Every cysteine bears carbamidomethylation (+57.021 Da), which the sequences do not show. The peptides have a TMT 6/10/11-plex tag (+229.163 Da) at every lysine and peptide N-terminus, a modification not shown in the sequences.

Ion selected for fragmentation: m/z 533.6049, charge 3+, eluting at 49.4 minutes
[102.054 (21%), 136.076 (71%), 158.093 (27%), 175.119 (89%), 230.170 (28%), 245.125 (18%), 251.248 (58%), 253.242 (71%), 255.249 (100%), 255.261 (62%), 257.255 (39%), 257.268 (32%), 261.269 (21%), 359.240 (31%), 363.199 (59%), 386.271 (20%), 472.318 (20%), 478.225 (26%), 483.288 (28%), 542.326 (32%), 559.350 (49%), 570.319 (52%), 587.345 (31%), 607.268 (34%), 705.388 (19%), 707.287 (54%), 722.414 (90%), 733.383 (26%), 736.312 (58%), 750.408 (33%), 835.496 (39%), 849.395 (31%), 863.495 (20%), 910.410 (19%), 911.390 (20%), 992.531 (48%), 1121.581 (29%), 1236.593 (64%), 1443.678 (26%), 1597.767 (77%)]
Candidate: RNSYLEEDTSR
Est. probability: 0.99
PTMs: only the fixed ones; Monoisotopic mass: 1597.7899 Da; Organism: Cyprinodon variegatus; Precursor neutral mass: 1597.793 Da; Stretches of unproven order: N2-S3, T9-S10
Assigned peaks: imm. E = 102.05; imm. Y = 136.08; y1-NH3 = 158.09; y1 = 175.12; cleaved tag = 230.17; y2-NH3 = 245.13; y3 = 363.20; b1 = 386.27; a2 = 472.32; y4 = 478.23; b2-NH3 = 483.29; a3 = 559.35; b3-NH3 = 570.32; b3 = 587.35; y5 = 607.27; a4 = 722.41; b4-NH3 = 733.38; y6 = 736.31; b4 = 750.41; a5 = 835.50; y7 = 849.40; b5 = 863.50; b6 = 992.53; b7 = 1121.58

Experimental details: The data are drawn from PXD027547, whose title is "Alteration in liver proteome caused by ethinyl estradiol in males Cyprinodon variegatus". organism=Cyprinodon variegatus. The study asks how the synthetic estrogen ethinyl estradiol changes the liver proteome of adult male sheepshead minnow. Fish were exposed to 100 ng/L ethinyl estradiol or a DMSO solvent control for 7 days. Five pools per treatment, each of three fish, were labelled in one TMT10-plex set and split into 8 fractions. Proteins were cut into peptides with trypsin. Tandem mass spectra were obtained on LTQ Orbitrap Elite.